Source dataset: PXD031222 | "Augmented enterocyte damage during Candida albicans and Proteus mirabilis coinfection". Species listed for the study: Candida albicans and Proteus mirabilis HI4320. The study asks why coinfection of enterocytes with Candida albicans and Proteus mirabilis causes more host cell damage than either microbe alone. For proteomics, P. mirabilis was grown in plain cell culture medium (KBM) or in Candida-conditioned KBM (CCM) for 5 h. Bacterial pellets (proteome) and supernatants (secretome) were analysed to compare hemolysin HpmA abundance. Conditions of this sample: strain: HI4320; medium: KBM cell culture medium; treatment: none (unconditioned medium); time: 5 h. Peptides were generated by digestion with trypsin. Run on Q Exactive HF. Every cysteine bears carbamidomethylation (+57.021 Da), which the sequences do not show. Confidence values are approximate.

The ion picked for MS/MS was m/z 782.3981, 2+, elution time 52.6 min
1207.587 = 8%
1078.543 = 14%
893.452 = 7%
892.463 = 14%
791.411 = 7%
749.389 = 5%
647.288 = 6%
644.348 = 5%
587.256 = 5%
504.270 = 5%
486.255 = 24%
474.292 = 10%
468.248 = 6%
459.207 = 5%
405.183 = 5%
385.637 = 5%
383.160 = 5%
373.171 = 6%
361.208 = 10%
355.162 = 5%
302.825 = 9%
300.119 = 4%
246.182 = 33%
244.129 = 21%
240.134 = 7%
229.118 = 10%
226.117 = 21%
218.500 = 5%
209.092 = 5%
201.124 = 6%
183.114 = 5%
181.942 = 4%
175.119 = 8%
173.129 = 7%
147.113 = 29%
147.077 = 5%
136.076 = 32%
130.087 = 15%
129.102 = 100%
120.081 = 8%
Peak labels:
| m/z | ion |
|---|---|
| 129.10 | y1-H2O |
| 130.09 | y1-NH3 |
| 147.11 | y1 |
| 201.12 | a2 |
| 229.12 | b2 |
| 246.18 | y2 |
| 355.16 | internal DKE-H2O |
| 361.21 | y3 |
| 373.17 | internal DKE |
| 459.21 | internal TEID |
| 468.25 | b4-H2O |
| 474.29 | y4 |
| 486.26 | b4 |
| 791.41 | y7 |
| 892.46 | y8 |
| 1078.54 | y9 |
| 1207.59 | y10 |
Proposed peptide: IDKEWTSTEIDVK (very strong, 99%)
Mods: none
Formula: C69H110N16O25
Theoretical neutral mass: 1562.7828 Da
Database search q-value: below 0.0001
Protein match: Exported protein (PMI3093, B4F0Q7)
Protein positions: 116-128
Taxon: Proteus mirabilis
Observed mass: 1562.782 Da